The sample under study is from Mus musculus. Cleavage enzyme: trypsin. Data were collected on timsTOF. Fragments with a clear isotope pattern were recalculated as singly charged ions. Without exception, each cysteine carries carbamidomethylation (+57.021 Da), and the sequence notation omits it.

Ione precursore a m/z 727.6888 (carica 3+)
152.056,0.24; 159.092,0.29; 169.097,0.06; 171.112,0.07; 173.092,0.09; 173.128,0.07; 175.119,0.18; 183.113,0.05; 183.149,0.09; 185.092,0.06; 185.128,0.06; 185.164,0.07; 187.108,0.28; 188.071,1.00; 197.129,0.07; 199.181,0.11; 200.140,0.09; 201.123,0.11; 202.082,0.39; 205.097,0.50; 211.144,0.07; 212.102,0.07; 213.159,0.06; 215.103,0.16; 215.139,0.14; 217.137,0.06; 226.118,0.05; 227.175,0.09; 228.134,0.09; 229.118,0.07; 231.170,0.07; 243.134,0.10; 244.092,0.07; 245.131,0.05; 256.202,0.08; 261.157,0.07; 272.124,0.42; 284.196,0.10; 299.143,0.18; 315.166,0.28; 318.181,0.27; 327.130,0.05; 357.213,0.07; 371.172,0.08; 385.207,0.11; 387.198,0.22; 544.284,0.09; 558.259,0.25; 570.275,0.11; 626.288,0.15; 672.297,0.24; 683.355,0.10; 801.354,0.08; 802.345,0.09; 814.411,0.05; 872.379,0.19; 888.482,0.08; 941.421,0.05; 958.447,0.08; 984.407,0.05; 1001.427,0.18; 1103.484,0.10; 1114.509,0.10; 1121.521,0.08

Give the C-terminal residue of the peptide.
The residue is arginine (R).

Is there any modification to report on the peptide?
No, there is none to report.

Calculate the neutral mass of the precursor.
M = (m/z − 1.00728) × 3 = 2180.045 Da.

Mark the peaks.
  175.12 y(1)
  387.20 y(3)
  558.26 y(5)
  801.35 y(7)
  872.38 y(8)
  1001.43 y(9)
  1114.51 y(10)
  215.10 b(2)
  272.12 b(3)
  385.21 b(4)
  984.41 y(9)-17
  187.11 a(2)
  357.21 a(4)
  327.13 NPD internal
  371.17 PLC internal
  683.36 PLCQAL internal

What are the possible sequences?
DVGLPLCQALLEAENGNPDR
ID confidence: near certain
Other candidates: none

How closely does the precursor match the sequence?
Referenced to the computed m/z of 727.6917, the error is -3.9 ppm.

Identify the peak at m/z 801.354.
The signal at m/z 801.354 is annotated y(7): the last 7 residues (ENGNPDR), charge 1+.

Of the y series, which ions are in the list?
y1, y3, y5, y7, y8, y9 and y10.

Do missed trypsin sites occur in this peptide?
No site was missed.